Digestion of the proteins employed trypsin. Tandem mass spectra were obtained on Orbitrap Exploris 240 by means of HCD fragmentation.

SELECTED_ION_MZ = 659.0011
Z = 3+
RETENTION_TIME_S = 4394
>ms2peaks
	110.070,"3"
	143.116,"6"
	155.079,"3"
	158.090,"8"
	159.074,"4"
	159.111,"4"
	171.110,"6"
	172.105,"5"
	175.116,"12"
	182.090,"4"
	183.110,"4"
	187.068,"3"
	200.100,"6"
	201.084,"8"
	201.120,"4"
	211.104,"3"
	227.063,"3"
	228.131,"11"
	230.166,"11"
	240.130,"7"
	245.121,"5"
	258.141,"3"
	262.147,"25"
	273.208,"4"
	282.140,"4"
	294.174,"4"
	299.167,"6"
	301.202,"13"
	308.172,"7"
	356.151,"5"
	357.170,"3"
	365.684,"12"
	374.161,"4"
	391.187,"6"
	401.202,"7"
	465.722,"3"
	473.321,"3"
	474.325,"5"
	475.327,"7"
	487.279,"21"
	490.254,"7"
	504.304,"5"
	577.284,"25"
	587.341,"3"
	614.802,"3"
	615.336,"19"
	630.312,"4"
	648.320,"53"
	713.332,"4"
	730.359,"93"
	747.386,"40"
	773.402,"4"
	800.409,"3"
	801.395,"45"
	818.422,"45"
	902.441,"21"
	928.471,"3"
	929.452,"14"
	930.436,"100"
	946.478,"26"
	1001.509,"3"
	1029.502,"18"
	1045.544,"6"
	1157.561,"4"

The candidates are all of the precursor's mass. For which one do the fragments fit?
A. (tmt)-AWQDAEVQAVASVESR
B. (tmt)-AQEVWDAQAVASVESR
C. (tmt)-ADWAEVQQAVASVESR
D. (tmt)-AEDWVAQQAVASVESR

Best fit: A
Matches (b and y ions) = 18 for A, 12 for B, 12 for C and 13 for D.

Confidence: high, 99%
Assigned peaks:
- 143.116: internal AV-CO
- 158.090: y1-NH3
- 159.074: internal AS
- 171.110: internal AV
- 172.105: internal QA-CO
- 175.116: y1
- 187.068: internal DA
- 200.100: internal QA
- 201.084: internal AE
- 228.131: internal VQ
- 230.166: cleaved tag
- 240.130: internal VAS-H2O
- 245.121: y2-NH3
- 258.141: internal VAS
- 262.147: y2
- 273.208: a1
- 299.167: internal VQA
- 301.202: b1
- 357.170: internal EVQ
- 365.684: y7-NH3^2
- 374.161: y3-NH3
- 391.187: y3
- 401.202: y8-NH3^2
- 487.279: b2
- 490.254: y4
- 577.284: y5
- 587.341: a3
- 614.802: y12-NH3^2
- 615.336: b3
- 630.312: y6-H2O
- 648.320: y6
- 713.332: b4-NH3
- 730.359: b4
- 747.386: y7
- 773.402: a5
- 800.409: y8-H2O
- 801.395: b5
- 818.422: y8
- 902.441: a6
- 928.471: y9-H2O
- 929.452: y9-NH3
- 930.436: b6
- 946.478: y9
- 1001.509: a7
- 1029.502: b7
- 1045.544: y10
- 1157.561: b8